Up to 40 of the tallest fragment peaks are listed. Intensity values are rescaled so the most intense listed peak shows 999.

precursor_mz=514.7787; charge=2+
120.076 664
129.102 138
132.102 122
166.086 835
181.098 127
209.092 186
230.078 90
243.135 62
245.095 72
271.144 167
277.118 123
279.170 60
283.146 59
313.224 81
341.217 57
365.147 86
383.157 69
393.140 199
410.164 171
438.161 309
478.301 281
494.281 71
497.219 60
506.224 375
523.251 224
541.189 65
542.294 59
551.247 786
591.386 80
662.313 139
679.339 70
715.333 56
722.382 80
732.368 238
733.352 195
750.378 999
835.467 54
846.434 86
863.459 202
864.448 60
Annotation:
- y1+, 166.086
- y2+, 279.170
- y4+, 478.301
- y5+, 591.386
- b2+, 209.092
- b4+, 438.161
- b5+, 551.247
- b6+, 679.339
- b7+, 750.378
- b8+, 863.459
- b6-NH3+, 662.313
- b7-H2O+, 732.368
- b7-NH3+, 733.352
- b8-NH3+, 846.434
- a2+, 181.098
- a4+, 410.164
- a5+, 523.251
- a7+, 722.382
- a8+, 835.467
- int(DN), 230.078
- int(IKA), 313.224
Suggested sequence: [Gln->pyro-Glu]-QPDNIKALF, 99%
Modified residues: cyclisation to pyroglutamate on the N-terminus
Elemental formula: C48H73N11O14
Theoretical neutral mass: 1027.5338 Da
Precursor error: +8.7 ppm
Share of listed intensity explained: 67%
Bond coverage: 6 of 8
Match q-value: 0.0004

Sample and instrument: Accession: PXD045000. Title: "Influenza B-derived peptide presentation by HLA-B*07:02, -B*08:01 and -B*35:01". The sample derives from Homo sapiens. Experimental condition: strain: C1R.B*35:01; material: B-lymphoblastoid cells; genotype: transfected with HLA-B*35:01; treatment: uninfected; extract: HLA class I peptides immunopurified with W6/32 antibody; fraction: pool 4. No protease was used to prepare these peptides. These spectra were measured on Q Exactive.